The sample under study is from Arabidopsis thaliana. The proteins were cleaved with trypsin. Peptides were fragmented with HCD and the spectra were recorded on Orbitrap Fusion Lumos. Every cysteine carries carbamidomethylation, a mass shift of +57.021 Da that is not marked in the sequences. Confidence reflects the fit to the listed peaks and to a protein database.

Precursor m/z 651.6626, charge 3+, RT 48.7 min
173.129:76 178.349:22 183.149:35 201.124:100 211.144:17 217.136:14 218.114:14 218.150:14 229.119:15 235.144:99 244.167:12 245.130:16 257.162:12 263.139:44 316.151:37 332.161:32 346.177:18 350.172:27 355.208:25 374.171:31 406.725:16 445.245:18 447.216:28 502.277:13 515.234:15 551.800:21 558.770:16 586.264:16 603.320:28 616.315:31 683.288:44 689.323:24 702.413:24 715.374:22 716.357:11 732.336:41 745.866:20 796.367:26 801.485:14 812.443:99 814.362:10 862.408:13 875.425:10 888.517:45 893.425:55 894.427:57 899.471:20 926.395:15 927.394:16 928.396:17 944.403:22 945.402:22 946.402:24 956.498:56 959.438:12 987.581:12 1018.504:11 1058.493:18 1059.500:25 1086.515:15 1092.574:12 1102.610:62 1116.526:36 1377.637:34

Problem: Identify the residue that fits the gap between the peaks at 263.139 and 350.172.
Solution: The separation is 87.033, consistent with serine (S) at residue mass 87.032.

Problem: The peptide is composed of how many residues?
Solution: It has 18 residues.

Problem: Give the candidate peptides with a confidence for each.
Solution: VYSLIGGFCGSPVNFHAK
Probability correct: 99%

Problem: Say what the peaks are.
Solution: 201.124: y2-NH3, 218.150: y2, 235.144: a2, 245.130: b2-H2O, 263.139: b2, 332.161: b3-H2O, 350.172: b3, 355.208: y3, 406.725: y7(2+), 445.245: b4-H2O, 502.277: y4, 558.770: y10(2+), 616.315: y5, 689.323: y13(2+), 745.866: y14(2+), 812.443: y7, 899.471: y8, 956.498: y9, 1116.526: y10, 1377.637: y13
Probable second peptide in the scan: DLSLCHSMIPLGSCTMK, charge 3, m/z 650.64; its peaks: 229.119: b2, 316.151: b3, 683.288: y6, 796.367: y7, 893.425: y8, 944.403: b8